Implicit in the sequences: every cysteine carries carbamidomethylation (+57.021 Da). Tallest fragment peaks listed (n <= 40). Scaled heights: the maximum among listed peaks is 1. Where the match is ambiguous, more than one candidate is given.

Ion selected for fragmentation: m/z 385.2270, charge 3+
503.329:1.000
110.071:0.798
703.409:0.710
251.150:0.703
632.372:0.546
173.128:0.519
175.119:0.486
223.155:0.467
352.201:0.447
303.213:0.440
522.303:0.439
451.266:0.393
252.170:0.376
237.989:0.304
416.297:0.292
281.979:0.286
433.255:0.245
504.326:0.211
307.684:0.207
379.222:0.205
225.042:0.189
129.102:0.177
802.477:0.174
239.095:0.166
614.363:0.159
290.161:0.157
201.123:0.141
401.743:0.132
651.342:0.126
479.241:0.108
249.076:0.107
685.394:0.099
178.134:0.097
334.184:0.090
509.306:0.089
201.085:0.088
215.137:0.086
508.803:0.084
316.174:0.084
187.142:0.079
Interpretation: HLTVAESLKR
Match confidence: almost certain
Mods: none
Chemical formula: C50H88N16O15
Calculated mass: 1152.6615 Da
Precursor error: -2.0 ppm
Backbone bonds with an ion: 9 of 9
Protein match: RCC1 and BTB domain-containing protein 2 (RCBTB2, O95199)
Taxon: Homo sapiens
Labelled peaks:
175.119  y1+
303.213  y2+
416.297  y3+
503.329  y4+
252.170  y4++
632.372  y5+
703.409  y6+
802.477  y7+
401.743  y7++
508.803  y9++
251.150  b2+
352.201  b3+
451.266  b4+
522.303  b5+
651.342  b6+
614.363  y5-H2O+
307.684  y5-H2O++
685.394  y6-H2O+
334.184  b3-H2O+
433.255  b4-H2O+
223.155  a2+
379.222  parent-H2O+++
173.128  internal TV-CO
187.142  internal LT-CO
201.085  internal AE
201.123  internal TV
215.137  internal LT
110.071  immonium H
509.306  y9++ isotope

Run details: Sample organism: Homo sapiens. Dissociation method: HCD.